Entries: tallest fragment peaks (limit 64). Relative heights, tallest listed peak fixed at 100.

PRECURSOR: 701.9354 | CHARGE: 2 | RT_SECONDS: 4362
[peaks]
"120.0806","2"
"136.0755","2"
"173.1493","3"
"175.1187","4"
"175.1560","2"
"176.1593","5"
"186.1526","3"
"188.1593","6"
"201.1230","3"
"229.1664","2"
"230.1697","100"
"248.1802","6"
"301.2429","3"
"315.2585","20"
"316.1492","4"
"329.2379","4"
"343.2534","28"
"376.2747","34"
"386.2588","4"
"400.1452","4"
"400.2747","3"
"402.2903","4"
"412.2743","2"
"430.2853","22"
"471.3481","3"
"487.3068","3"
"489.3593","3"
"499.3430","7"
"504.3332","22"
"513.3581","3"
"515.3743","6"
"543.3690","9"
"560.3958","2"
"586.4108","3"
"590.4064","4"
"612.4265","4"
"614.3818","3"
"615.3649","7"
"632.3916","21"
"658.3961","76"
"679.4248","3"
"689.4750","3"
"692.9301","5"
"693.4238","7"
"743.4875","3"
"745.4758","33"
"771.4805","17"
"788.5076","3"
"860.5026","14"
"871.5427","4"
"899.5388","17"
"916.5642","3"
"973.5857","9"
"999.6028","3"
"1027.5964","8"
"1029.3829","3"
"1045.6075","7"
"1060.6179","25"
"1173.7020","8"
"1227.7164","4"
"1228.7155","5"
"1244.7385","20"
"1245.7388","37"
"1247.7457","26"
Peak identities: y_1 (376.2747); y_2 (504.3332); y_3 (632.3916); y_4 (745.4758); y_5 (860.5026); y_6 (973.5857); y_7 (1060.6179); b_1 (343.2534); b_2 (430.2853); b_3 (543.3690); b_4 (658.3961); b_5 (771.4805); b_6 (899.5388); b_7 (1027.5964); y_3-H2O (614.3818); y_3-NH3 (615.3649); b_2-H2O (412.2743); a_1 (315.2585); a_2 (402.2903); a_3 (515.3743); a_5 (743.4875); a_6 (871.5427); a_7 (999.6028); precursor-H2O++ (692.9301); precursor-NH3++ (693.4238); internal-SL (201.1230); internal-SLD (316.1492); whole tag (230.1697)
Sequence: [TMT6plex]-LSLDLQQK[TMT6plex] [0.50]; alternatively [TMT6plex]-LSLDIQQK[TMT6plex] [0.50]
Mass alone cannot separate the I and L versions.
Measured neutral mass: 1401.856 Da

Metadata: The analysed material came from Drosophila melanogaster. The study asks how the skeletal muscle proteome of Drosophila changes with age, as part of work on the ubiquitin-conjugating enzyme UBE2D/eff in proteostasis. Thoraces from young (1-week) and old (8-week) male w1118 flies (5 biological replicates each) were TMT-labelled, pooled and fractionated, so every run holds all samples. Sample details: run type: fraction series; strain: w1118; material: thorax (skeletal muscle), male; mixed conditions: age 1 week and 8 weeks; fraction: 2. Digestion enzyme: trypsin. Spectra were recorded on Orbitrap Fusion using HCD fragmentation.